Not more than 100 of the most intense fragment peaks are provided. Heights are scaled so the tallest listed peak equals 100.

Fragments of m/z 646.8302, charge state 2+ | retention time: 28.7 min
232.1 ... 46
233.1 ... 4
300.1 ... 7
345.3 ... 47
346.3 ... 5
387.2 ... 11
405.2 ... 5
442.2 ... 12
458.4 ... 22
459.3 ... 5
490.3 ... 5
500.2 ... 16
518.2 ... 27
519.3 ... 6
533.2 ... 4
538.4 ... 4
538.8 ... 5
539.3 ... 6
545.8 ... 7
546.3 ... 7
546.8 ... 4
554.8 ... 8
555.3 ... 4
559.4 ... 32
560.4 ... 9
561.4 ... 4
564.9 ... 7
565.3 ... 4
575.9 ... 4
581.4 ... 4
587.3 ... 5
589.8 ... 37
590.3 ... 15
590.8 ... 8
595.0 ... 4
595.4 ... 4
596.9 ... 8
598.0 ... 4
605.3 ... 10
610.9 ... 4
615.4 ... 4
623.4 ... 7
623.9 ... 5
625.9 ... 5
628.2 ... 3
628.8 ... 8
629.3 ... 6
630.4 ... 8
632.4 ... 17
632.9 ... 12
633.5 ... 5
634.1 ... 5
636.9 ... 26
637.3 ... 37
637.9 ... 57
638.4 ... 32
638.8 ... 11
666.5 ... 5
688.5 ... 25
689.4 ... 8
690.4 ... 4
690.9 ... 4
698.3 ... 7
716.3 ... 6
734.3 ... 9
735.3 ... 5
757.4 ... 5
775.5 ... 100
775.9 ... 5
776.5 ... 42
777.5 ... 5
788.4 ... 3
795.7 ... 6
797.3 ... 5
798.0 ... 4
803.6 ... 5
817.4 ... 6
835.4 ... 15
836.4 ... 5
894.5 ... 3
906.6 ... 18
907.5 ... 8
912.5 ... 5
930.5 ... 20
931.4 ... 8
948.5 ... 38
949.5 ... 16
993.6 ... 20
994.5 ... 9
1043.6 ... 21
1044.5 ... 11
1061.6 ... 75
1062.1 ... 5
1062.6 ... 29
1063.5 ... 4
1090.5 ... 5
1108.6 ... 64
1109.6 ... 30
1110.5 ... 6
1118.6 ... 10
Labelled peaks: 232.1 [y2], 300.1 [b3], 345.3 [y3], 387.2 [b4], 458.4 [y4], 459.3 [y4 M+1], 490.3 [a5], 500.2 [b5-H2O], 518.2 [b5], 519.3 [b5 M+1], 559.4 [y5], 560.4 [y5 M+1], 587.3 [b6-H2O], 605.3 [b6], 637.9 [p-H2O 2+], 688.5 [y6], 689.4 [y6 M+1], 716.3 [b7-H2O], 734.3 [b7], 735.3 [b7 M+1], 757.4 [y7-H2O], 775.5 [y7], 817.4 [b8-H2O], 835.4 [b8], 836.4 [b8 M+1], 906.6 [y8], 907.5 [y8 M+1], 930.5 [b9-H2O], 931.4 [b9-H2O M+1], 948.5 [b9], 949.5 [b9 M+1], 993.6 [y9], 994.5 [y9 M+1], 1043.6 [b10-H2O], 1044.5 [b10-H2O M+1], 1061.6 [b10], 1108.6 [y10], 1109.6 [y10 M+1], 1118.6 [b11]
Potential peptides:
1. AIDSMSETLIGR | 0.99
Modified residues: none | Chemical formula: C53H93N15O20S | Calculated monoisotopic mass: 1291.6442 Da | Precursor mass error: +1.3 ppm | Share of listed intensity explained: 62% | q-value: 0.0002 | Measured neutral mass: 1291.646 Da

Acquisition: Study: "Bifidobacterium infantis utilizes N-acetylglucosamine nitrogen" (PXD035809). The study's record names Bifidobacterium longum subsp. infantis and Bifidobacterium longum subsp. infantis ATCC 15697 = JCM 1222 = DSM 20088. The study tests whether Bifidobacterium longum subsp. infantis can use the nitrogen in N-acetylglucosamine (NAG), an amino sugar residue of human milk oligosaccharides, as a nitrogen source. The type strain was grown in modified MRS with complex nitrogen, L-cysteine only, or L-cysteine plus NAG, in triplicate. Some cultures carried 15N-labeled NAG or 15N-labeled L-cysteine so that incorporation into the proteome could be tracked and compared. Recorded for this sample: strain: ATCC 15697 (UMA 272); material: cells; medium: modified MRS with L-cysteine 0.03% only; time: mid-exponential phase. Cleavage enzyme: trypsin. Data were collected on Orbitrap Fusion. Expect fragment mass errors of up to 0.5 m/z.